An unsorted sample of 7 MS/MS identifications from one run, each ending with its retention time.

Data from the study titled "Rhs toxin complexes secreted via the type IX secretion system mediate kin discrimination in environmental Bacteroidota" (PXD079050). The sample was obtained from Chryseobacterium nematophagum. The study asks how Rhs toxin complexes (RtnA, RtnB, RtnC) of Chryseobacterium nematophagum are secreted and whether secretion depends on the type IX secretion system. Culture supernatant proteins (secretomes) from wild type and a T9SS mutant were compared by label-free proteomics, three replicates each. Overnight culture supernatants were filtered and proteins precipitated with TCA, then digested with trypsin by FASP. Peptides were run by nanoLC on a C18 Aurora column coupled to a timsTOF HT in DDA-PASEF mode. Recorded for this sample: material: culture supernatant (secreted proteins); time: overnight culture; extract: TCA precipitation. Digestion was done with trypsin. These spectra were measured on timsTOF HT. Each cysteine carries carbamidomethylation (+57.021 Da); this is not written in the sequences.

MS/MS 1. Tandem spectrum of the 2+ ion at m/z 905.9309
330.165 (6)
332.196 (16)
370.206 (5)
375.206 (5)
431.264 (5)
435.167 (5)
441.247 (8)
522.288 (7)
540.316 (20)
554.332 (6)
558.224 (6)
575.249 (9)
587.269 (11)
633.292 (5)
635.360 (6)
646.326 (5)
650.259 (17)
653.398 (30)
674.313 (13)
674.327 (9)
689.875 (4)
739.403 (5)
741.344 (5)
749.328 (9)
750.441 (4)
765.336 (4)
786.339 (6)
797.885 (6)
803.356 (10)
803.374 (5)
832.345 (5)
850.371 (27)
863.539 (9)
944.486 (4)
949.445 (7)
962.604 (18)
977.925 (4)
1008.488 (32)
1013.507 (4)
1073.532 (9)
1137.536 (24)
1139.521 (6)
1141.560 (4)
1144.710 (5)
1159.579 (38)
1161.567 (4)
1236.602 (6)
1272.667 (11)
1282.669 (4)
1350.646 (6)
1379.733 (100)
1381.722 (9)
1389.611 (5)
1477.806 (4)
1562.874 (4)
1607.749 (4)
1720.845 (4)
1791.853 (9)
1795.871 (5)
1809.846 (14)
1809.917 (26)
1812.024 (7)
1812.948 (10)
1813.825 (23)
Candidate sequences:
- TDLMNVEPM(ox)EFIMPK: very high, 99%
Assignments:
330.165 (6) [b3]
332.196 (16) [?]
370.206 (5) [?]
375.206 (5) [y3]
431.264 (5) [?]
435.167 (5) [?]
441.247 (8) [?]
522.288 (7) [?]
540.316 (20) [?]
554.332 (6) [?]
558.224 (6) [b5-NH3]
575.249 (9) [b5]
587.269 (11) [?]
633.292 (5) [?]
635.360 (6) [y5]
646.326 (5) [a6]
650.259 (17) [?]
653.398 (30) [?]
674.313 (13) [b6]
674.327 (9) [?]
689.875 (4) [?]
739.403 (5) [?]
741.344 (5) [y12++]
749.328 (9) [?]
750.441 (4) [?]
765.336 (4) [?]
786.339 (6) [b7-NH3]
797.885 (6) [y13++]
803.356 (10) [b7]
803.374 (5) [?]
832.345 (5) [?]
850.371 (27) [?]
863.539 (9) [?]
944.486 (4) [y8-CH4SO]
949.445 (7) [?]
962.604 (18) [?]
977.925 (4) [?]
1008.488 (32) [y8]
1013.507 (4) [?]
1073.532 (9) [y9-CH4SO]
1137.536 (24) [y9]
1139.521 (6) [?]
1141.560 (4) [?]
1144.710 (5) [?]
1159.579 (38) [?]
1161.567 (4) [?]
1236.602 (6) [y10]
1272.667 (11) [?]
1282.669 (4) [?]
1350.646 (6) [y11]
1379.733 (100) [?]
1381.722 (9) [?]
1389.611 (5) [?]
1477.806 (4) [?]
1562.874 (4) [?]
1607.749 (4) [?]
1720.845 (4) [?]
1791.853 (9) [?]
1795.871 (5) [?]
1809.846 (14) [?]
1809.917 (26) [?]
1812.024 (7) [?]
1812.948 (10) [?]
1813.825 (23) [?]
Eluted at 51.3 min

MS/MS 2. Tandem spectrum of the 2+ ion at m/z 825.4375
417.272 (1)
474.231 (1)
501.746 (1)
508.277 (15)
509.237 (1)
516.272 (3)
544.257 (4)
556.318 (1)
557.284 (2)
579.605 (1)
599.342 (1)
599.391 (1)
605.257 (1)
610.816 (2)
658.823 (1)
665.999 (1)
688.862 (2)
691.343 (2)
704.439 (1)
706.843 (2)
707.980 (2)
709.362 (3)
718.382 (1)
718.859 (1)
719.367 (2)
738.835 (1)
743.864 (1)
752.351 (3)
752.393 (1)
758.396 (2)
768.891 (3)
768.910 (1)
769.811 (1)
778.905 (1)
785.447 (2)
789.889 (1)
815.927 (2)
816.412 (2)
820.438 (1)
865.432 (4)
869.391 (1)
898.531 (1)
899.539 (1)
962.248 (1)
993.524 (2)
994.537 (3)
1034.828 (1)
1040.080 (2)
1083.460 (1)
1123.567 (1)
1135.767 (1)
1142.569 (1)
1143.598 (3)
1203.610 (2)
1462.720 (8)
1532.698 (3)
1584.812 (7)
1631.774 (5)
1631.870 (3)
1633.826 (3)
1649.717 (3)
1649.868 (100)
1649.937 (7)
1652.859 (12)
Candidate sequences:
- ITEEALKIEDPTYK: very high, 99%
Assignments:
417.272 (1) [?]
474.231 (1) [?]
501.746 (1) [?]
508.277 (15) [y4]
509.237 (1) [?]
516.272 (3) [a5]
544.257 (4) [b5]
556.318 (1) [?]
557.284 (2) [?]
579.605 (1) [?]
599.342 (1) [?]
599.391 (1) [?]
605.257 (1) [?]
610.816 (2) [?]
658.823 (1) [?]
665.999 (1) [?]
688.862 (2) [?]
691.343 (2) [?]
704.439 (1) [?]
706.843 (2) [?]
707.980 (2) [?]
709.362 (3) [y12-H2O++]
718.382 (1) [y12++]
718.859 (1) [?]
719.367 (2) [?]
738.835 (1) [?]
743.864 (1) [b13-NH3++]
752.351 (3) [y6]
752.393 (1) [b13++]
758.396 (2) [?]
768.891 (3) [y13++]
768.910 (1) [?]
769.811 (1) [?]
778.905 (1) [?]
785.447 (2) [b7]
789.889 (1) [?]
815.927 (2) [?]
816.412 (2) [?]
820.438 (1) [?]
865.432 (4) [y7]
869.391 (1) [?]
898.531 (1) [b8]
899.539 (1) [b8 isotope]
962.248 (1) [?]
993.524 (2) [y8]
994.537 (3) [?]
1034.828 (1) [?]
1040.080 (2) [?]
1083.460 (1) [?]
1123.567 (1) [?]
1135.767 (1) [?]
1142.569 (1) [?]
1143.598 (3) [?]
1203.610 (2) [?]
1462.720 (8) [?]
1532.698 (3) [?]
1584.812 (7) [?]
1631.774 (5) [?]
1631.870 (3) [?]
1633.826 (3) [?]
1649.717 (3) [?]
1649.868 (100) [prec]
1649.937 (7) [?]
1652.859 (12) [?]
Eluted at 32.8 min

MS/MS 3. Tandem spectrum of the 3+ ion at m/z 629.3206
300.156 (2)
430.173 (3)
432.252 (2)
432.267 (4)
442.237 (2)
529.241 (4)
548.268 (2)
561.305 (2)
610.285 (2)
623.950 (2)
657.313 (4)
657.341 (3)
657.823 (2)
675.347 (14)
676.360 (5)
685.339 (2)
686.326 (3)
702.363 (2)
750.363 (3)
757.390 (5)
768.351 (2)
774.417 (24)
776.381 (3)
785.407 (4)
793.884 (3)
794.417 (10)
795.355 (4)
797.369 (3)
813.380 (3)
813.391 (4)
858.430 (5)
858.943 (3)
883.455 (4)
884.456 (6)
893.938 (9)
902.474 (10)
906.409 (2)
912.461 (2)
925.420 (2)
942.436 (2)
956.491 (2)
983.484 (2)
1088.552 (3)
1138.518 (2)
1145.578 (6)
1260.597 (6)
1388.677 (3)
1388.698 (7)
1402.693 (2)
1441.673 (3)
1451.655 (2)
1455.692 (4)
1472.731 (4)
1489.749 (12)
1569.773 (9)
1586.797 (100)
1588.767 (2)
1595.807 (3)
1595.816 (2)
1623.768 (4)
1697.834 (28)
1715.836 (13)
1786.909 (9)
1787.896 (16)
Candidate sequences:
- VAEPTKDGWQVNEWVK: very high, 99%
Assignments:
300.156 (2) [b3]
430.173 (3) [internal NEW]
432.252 (2) [?]
432.267 (4) [y3]
442.237 (2) [?]
529.241 (4) [internal VNEW]
548.268 (2) [b10-NH3++]
561.305 (2) [y4]
610.285 (2) [?]
623.950 (2) [?]
657.313 (4) [?]
657.341 (3) [y5-H2O]
657.823 (2) [?]
675.347 (14) [y5]
676.360 (5) [?]
685.339 (2) [?]
686.326 (3) [?]
702.363 (2) [?]
750.363 (3) [?]
757.390 (5) [y6-NH3]
768.351 (2) [?]
774.417 (24) [y6]
776.381 (3) [?]
785.407 (4) [?]
793.884 (3) [?]
794.417 (10) [?]
795.355 (4) [?]
797.369 (3) [?]
813.380 (3) [?]
813.391 (4) [?]
858.430 (5) [y14++]
858.943 (3) [?]
883.455 (4) [?]
884.456 (6) [y7-H2O]
893.938 (9) [y15++]
902.474 (10) [y7]
906.409 (2) [?]
912.461 (2) [?]
925.420 (2) [?]
942.436 (2) [?]
956.491 (2) [?]
983.484 (2) [?]
1088.552 (3) [y8]
1138.518 (2) [?]
1145.578 (6) [y9]
1260.597 (6) [y10]
1388.677 (3) [?]
1388.698 (7) [y11]
1402.693 (2) [?]
1441.673 (3) [?]
1451.655 (2) [?]
1455.692 (4) [?]
1472.731 (4) [y12-NH3]
1489.749 (12) [y12]
1569.773 (9) [y13-NH3]
1586.797 (100) [y13]
1588.767 (2) [?]
1595.807 (3) [?]
1595.816 (2) [?]
1623.768 (4) [b14-NH3]
1697.834 (28) [y14-H2O]
1715.836 (13) [y14]
1786.909 (9) [?]
1787.896 (16) [?]
Eluted at 38.0 min

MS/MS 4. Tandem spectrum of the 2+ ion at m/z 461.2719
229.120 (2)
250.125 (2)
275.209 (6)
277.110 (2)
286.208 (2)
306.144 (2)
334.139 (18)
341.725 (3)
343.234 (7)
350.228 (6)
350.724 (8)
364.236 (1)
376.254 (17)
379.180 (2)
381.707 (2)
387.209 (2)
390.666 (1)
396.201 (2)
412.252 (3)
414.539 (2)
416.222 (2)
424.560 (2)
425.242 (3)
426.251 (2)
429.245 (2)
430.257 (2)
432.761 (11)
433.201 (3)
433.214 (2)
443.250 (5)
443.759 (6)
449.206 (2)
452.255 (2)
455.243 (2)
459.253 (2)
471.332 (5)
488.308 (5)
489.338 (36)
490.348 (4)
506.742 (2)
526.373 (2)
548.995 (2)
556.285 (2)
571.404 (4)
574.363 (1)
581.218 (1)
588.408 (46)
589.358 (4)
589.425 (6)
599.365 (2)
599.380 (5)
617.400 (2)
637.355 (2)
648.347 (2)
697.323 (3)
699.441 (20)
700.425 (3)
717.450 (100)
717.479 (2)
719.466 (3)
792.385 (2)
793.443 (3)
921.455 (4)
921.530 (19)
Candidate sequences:
- GFEVITKK: very high, 99%
Assignments:
229.120 (2) [internal EV]
250.125 (2) [?]
275.209 (6) [y2]
277.110 (2) [?]
286.208 (2) [?]
306.144 (2) [a3]
334.139 (18) [b3]
341.725 (3) [?]
343.234 (7) [internal ITK]
350.228 (6) [y6-H2O++]
350.724 (8) [?]
364.236 (1) [?]
376.254 (17) [y3]
379.180 (2) [?]
381.707 (2) [?]
387.209 (2) [?]
390.666 (1) [?]
396.201 (2) [?]
412.252 (3) [?]
414.539 (2) [?]
416.222 (2) [?]
424.560 (2) [?]
425.242 (3) [?]
426.251 (2) [?]
429.245 (2) [?]
430.257 (2) [?]
432.761 (11) [y7++]
433.201 (3) [?]
433.214 (2) [b4]
443.250 (5) [internal EVIT]
443.759 (6) [?]
449.206 (2) [?]
452.255 (2) [?]
455.243 (2) [?]
459.253 (2) [?]
471.332 (5) [y4-H2O]
488.308 (5) [?]
489.338 (36) [y4]
490.348 (4) [?]
506.742 (2) [?]
526.373 (2) [?]
548.995 (2) [?]
556.285 (2) [?]
571.404 (4) [?]
574.363 (1) [?]
581.218 (1) [?]
588.408 (46) [y5]
589.358 (4) [?]
589.425 (6) [?]
599.365 (2) [?]
599.380 (5) [?]
617.400 (2) [?]
637.355 (2) [?]
648.347 (2) [?]
697.323 (3) [?]
699.441 (20) [y6-H2O]
700.425 (3) [y6-NH3]
717.450 (100) [y6]
717.479 (2) [?]
719.466 (3) [?]
792.385 (2) [?]
793.443 (3) [?]
921.455 (4) [?]
921.530 (19) [?]
Eluted at 23.9 min

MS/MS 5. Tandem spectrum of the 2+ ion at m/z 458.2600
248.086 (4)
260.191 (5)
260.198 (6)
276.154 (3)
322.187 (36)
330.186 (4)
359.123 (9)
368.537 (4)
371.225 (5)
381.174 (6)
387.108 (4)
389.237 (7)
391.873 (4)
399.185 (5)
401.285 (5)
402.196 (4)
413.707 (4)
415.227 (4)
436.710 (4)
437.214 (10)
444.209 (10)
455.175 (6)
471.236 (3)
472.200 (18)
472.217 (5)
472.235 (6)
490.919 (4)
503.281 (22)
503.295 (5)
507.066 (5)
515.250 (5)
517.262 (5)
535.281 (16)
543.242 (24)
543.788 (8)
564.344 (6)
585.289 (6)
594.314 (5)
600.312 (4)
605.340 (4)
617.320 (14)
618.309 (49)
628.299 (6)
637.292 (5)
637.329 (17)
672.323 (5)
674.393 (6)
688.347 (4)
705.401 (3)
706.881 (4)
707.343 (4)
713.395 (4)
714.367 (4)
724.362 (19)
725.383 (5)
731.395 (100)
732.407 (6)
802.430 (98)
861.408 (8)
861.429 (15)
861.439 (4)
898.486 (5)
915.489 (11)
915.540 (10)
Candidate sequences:
- IAIDNEIK: very high, 98%
Assignments:
248.086 (4) [?]
260.191 (5) [?]
260.198 (6) [y2]
276.154 (3) [?]
322.187 (36) [?]
330.186 (4) [?]
359.123 (9) [?]
368.537 (4) [?]
371.225 (5) [y3-H2O]
381.174 (6) [?]
387.108 (4) [?]
389.237 (7) [y3]
391.873 (4) [?]
399.185 (5) [?]
401.285 (5) [?]
402.196 (4) [?]
413.707 (4) [?]
415.227 (4) [?]
436.710 (4) [?]
437.214 (10) [?]
444.209 (10) [?]
455.175 (6) [?]
471.236 (3) [?]
472.200 (18) [internal IDNE]
472.217 (5) [?]
472.235 (6) [?]
490.919 (4) [?]
503.281 (22) [y4]
503.295 (5) [?]
507.066 (5) [?]
515.250 (5) [?]
517.262 (5) [?]
535.281 (16) [?]
543.242 (24) [?]
543.788 (8) [?]
564.344 (6) [?]
585.289 (6) [?]
594.314 (5) [?]
600.312 (4) [?]
605.340 (4) [?]
617.320 (14) [?]
618.309 (49) [y5]
628.299 (6) [?]
637.292 (5) [?]
637.329 (17) [?]
672.323 (5) [?]
674.393 (6) [?]
688.347 (4) [?]
705.401 (3) [?]
706.881 (4) [?]
707.343 (4) [?]
713.395 (4) [?]
714.367 (4) [y6-NH3]
724.362 (19) [?]
725.383 (5) [?]
731.395 (100) [y6]
732.407 (6) [?]
802.430 (98) [y7]
861.408 (8) [?]
861.429 (15) [?]
861.439 (4) [?]
898.486 (5) [?]
915.489 (11) [?]
915.540 (10) [?]
Eluted at 28.8 min

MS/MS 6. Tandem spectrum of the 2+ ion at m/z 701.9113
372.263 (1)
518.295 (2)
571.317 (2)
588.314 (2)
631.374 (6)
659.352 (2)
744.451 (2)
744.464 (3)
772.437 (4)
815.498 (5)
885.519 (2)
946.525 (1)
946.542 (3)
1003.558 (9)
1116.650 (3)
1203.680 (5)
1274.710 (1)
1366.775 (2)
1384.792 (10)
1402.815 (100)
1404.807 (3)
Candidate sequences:
- KASLGMAILSNGLK: very high, 99%
Assignments:
372.263 (1) [?]
518.295 (2) [y5]
571.317 (2) [?]
588.314 (2) [b6]
631.374 (6) [y6]
659.352 (2) [b7]
744.451 (2) [?]
744.464 (3) [y7]
772.437 (4) [b8]
815.498 (5) [y8]
885.519 (2) [b9]
946.525 (1) [?]
946.542 (3) [y9]
1003.558 (9) [y10]
1116.650 (3) [y11]
1203.680 (5) [y12]
1274.710 (1) [y13]
1366.775 (2) [?]
1384.792 (10) [?]
1402.815 (100) [prec]
1404.807 (3) [?]
Eluted at 40.5 min

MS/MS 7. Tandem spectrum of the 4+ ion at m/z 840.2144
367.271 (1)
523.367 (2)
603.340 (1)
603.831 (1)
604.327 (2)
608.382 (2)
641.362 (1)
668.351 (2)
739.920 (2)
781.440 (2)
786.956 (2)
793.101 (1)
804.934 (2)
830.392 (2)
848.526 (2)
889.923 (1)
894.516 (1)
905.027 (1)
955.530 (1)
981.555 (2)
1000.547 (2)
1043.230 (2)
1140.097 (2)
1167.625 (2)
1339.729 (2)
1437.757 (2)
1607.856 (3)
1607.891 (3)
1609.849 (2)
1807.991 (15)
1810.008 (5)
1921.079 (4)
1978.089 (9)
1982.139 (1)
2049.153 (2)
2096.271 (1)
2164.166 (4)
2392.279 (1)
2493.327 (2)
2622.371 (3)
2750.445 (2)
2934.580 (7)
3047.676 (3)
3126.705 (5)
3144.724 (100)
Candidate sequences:
- NVPIAIKETIDDAGLSIEDIDKILIHQANAK: very high, 99%
Assignments:
367.271 (1) [?]
523.367 (2) [?]
603.340 (1) [y16+++]
603.831 (1) [?]
604.327 (2) [?]
608.382 (2) [b6]
641.362 (1) [?]
668.351 (2) [y6]
739.920 (2) [y13++]
781.440 (2) [y7]
786.956 (2) [?]
793.101 (1) [?]
804.934 (2) [?]
830.392 (2) [?]
848.526 (2) [?]
889.923 (1) [?]
894.516 (1) [y8]
905.027 (1) [?]
955.530 (1) [?]
981.555 (2) [?]
1000.547 (2) [?]
1043.230 (2) [?]
1140.097 (2) [y21++]
1167.625 (2) [b22-NH3++]
1339.729 (2) [?]
1437.757 (2) [b14]
1607.856 (3) [?]
1607.891 (3) [y14]
1609.849 (2) [?]
1807.991 (15) [y16]
1810.008 (5) [?]
1921.079 (4) [y17]
1978.089 (9) [y18]
1982.139 (1) [?]
2049.153 (2) [y19]
2096.271 (1) [?]
2164.166 (4) [y20]
2392.279 (1) [y22]
2493.327 (2) [y23]
2622.371 (3) [y24]
2750.445 (2) [y25]
2934.580 (7) [y27]
3047.676 (3) [y28]
3126.705 (5) [y29-H2O]
3144.724 (100) [y29]
Eluted at 68.8 min